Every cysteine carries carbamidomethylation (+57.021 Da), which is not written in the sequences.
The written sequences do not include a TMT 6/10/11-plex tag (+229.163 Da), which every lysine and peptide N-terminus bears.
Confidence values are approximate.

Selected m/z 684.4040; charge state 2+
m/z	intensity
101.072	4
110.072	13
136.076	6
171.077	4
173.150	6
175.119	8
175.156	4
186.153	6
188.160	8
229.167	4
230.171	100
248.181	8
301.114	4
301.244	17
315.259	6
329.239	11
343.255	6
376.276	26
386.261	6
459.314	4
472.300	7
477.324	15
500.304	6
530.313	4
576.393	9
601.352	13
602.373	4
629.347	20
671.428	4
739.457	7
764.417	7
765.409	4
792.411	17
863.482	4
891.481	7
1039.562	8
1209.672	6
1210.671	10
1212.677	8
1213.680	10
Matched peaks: y1 at 376.28, y2 at 477.32, y3 at 576.39, y4 at 739.46, y7 at 1039.56, b1 at 329.24, b2 at 386.26, b3 at 500.30, b4 at 629.35, b5 at 792.41, b6 at 891.48, y2-H2O at 459.31, a1 at 301.24, a4 at 601.35, a5 at 764.42, a6 at 863.48, int GNE at 301.11, imm Y at 136.08, intact tag at 230.17
Leading candidate: VGNEYVTK
Reliability: 0.99
PTMs: only the fixed ones | Elemental formula: C56[13C]8H104N12[15N]2O18 | Monoisotopic mass: 1366.7862 Da | Precursor mass error: +5.3 ppm | Intensity explained: 68% | Cleavages seen: 7 of 7 | Neutral mass: 1366.793 Da | Order taken from the database: none

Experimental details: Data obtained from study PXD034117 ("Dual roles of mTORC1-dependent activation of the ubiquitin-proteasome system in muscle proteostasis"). The sample was sourced from Mus musculus. Conditions of this sample: material: skeletal muscle. Digested with trypsin. For these measurements the instrument was Q Exactive HF.